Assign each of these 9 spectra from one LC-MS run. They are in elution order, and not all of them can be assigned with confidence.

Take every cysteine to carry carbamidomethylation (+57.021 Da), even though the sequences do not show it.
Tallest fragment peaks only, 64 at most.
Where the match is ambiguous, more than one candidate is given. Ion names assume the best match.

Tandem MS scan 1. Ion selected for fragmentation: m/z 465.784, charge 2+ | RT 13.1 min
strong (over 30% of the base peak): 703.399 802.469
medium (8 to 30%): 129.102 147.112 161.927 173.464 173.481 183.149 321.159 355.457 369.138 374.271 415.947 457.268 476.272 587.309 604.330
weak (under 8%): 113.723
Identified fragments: 147.11 = y1 | 476.27 = y4 | 604.33 = y5 | 703.40 = y6 | 802.47 = y7 | 129.10 = y1-H2O | 587.31 = y5-NH3 | 457.27 = prec-NH3(2+)
Top candidate: KVVQSLEK
Certainty: 99%
Explained intensity: 68%

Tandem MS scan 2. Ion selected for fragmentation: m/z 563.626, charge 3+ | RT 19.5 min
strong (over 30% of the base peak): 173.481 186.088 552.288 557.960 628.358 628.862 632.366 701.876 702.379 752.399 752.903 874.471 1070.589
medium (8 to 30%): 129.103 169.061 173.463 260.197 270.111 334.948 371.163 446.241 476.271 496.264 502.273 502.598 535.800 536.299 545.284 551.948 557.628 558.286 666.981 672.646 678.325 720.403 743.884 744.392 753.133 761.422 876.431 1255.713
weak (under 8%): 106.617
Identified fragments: 260.20 = y2 | 476.27 = y4 | 632.37 = y6 | 874.47 = y8 | 1070.59 = y10 | 535.80 = y10(2+) | 1255.71 = y12 | 628.36 = y12(2+) | 701.88 = y13(2+) | 752.40 = y14(2+) | 186.09 = b2 | 129.10 = y1-H2O | 720.40 = y14-CH4SO(2+) | 743.88 = y14-NH3(2+) | 169.06 = b2-NH3 | 270.11 = b3-NH3 | 557.63 = prec-H2O(3+) | 557.96 = prec-NH3(3+) | 536.30 = y10(2+) iso1 | 628.86 = y12(2+) iso1 | 702.38 = y13(2+) iso1 | 744.39 = y14-NH3(2+) iso1 | 752.90 = y14(2+) iso1
Top candidate: GQTM[Oxidation]GKPVNQGVSELK
Certainty: 99%
Explained intensity: 71%

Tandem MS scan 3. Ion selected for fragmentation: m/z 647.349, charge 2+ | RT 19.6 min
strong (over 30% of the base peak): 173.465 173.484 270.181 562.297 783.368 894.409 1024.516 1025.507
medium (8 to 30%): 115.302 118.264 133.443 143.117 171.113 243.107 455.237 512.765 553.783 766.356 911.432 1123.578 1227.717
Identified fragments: 455.24 = y4 | 783.37 = y7 | 911.43 = y8 | 1024.52 = y9 | 512.77 = y9(2+) | 1123.58 = y10 | 562.30 = y10(2+) | 171.11 = b2 | 270.18 = b3 | 894.41 = y8-NH3 | 553.78 = y10-NH3(2+) | 143.12 = a2 | 243.11 = internal QN
Top candidate: AVVLQNVDHGNK
Certainty: 90%
Explained intensity: 59%

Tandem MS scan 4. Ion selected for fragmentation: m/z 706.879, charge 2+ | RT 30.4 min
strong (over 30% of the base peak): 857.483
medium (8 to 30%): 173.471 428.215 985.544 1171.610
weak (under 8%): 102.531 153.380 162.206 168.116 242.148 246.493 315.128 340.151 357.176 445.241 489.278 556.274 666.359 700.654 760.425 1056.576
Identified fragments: 489.28 = y4 | 760.43 = y7 | 857.48 = y8 | 985.54 = y9 | 1056.58 = y10 | 1171.61 = y11 | 242.15 = b2 | 357.18 = b3 | 428.22 = b4 | 556.27 = b5 | 340.15 = b3-NH3 | 315.13 = internal QDA
Top candidate: LQDAQPSAIISNR
Certainty: 99%
Explained intensity: 80%

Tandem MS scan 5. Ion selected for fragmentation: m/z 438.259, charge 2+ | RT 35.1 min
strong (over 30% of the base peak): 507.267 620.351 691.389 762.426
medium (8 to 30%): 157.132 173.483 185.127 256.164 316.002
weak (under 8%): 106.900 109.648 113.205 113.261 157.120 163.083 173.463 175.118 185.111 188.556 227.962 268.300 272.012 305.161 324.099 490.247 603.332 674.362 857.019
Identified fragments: 175.12 = y1 | 507.27 = y4 | 620.35 = y5 | 691.39 = y6 | 762.43 = y7 | 185.13 = b2 | 256.16 = b3 | 305.16 = y2-NH3 | 490.25 = y4-NH3 | 603.33 = y5-NH3 | 674.36 = y6-NH3 | 157.13 = a2
Top candidate: LAALGQFR
Certainty: 99%
Explained intensity: 87%

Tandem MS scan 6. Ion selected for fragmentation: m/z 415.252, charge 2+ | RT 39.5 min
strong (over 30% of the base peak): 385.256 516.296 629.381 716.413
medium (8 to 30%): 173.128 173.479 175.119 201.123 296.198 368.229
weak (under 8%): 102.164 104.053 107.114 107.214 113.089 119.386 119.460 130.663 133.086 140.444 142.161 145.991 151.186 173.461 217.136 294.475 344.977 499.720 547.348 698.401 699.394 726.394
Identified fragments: 175.12 = y1 | 385.26 = y3 | 516.30 = y4 | 629.38 = y5 | 716.41 = y6 | 201.12 = b2 | 368.23 = y3-NH3 | 698.40 = y6-H2O | 296.20 = b3-H2O | 173.13 = a2 | 104.05 = Imm-M
Top candidate: LSIMPIR
Certainty: 99%
Explained intensity: 78%

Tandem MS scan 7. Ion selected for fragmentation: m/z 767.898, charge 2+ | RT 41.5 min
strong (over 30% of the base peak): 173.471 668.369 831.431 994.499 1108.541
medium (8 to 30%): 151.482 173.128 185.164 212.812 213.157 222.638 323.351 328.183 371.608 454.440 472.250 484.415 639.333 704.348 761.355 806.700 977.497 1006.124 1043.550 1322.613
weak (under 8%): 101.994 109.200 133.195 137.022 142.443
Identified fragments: 472.25 = y4 | 668.37 = y6 | 831.43 = y7 | 994.50 = y8 | 1108.54 = y9 | 1322.61 = y11 | 213.16 = b2 | 328.18 = b3 | 704.35 = b6 | 185.16 = a2
Top candidate: VIDVNYYPVPEAR
Certainty: 99%
Explained intensity: 54%

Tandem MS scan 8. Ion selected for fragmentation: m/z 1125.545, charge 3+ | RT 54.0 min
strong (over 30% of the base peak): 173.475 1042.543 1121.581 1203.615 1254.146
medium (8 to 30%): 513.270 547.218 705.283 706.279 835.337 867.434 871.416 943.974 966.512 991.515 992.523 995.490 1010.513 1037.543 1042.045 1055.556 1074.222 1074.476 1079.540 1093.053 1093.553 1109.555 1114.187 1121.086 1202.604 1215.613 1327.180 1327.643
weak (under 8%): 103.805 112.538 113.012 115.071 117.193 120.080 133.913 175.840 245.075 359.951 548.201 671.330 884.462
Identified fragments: 991.52 = y9 | 1215.61 = y11 | 943.97 = y17(2+) | 1042.05 = y19(2+) | 1121.09 = y21(2+) | 1202.60 = y22(2+) | 884.46 = y16-H2O(2+) | 547.22 = b5-H2O | 548.20 = b5-NH3 | 705.28 = b7-H2O | 706.28 = b7-NH3 | 120.08 = Imm-F | 992.52 = y9 iso1 | 1042.54 = y19(2+) iso1
Top candidate: SDFNTGTFTYGTPVTNTIELHSTWTQVGTAK
Certainty: 60%

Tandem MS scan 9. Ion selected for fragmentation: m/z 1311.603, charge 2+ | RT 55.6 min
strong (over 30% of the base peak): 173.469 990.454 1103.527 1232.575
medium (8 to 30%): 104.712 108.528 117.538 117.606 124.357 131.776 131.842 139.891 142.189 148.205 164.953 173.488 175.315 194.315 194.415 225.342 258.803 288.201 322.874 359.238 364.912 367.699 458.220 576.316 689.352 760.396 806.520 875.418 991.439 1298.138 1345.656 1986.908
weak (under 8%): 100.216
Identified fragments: 288.20 = y2 | 359.24 = y3 | 689.35 = y6 | 760.40 = y7 | 875.42 = y8 | 990.45 = y9 | 1103.53 = y10 | 1232.58 = y11 | 1345.66 = y12 | 458.22 = b4
Top candidate: IESQLAECMSQLELDDANTDALR
Certainty: 90%
Explained intensity: 36%

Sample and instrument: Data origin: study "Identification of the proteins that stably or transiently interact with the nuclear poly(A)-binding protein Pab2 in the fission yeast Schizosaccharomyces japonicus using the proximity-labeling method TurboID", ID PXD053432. Taxonomy: Schizosaccharomyces japonicus. The study asks which proteins stably or transiently associate with the nuclear poly(A)-binding protein Pab2 in fission yeast Schizosaccharomyces japonicus, as part of work on Pab2's role in centromeric heterochromatin. Biotinylated proteins from a strain expressing Pab2-TurboID were compared with those from the untagged parental strain. Recorded for this sample: material: vegetative cells; genotype: parental strain (untagged); treatment: no bait (parental control); extract: streptavidin enrichment of biotinylated proteins. Enzymatic digestion was performed using trypsin. How were the spectra acquired? On Orbitrap Fusion, using HCD.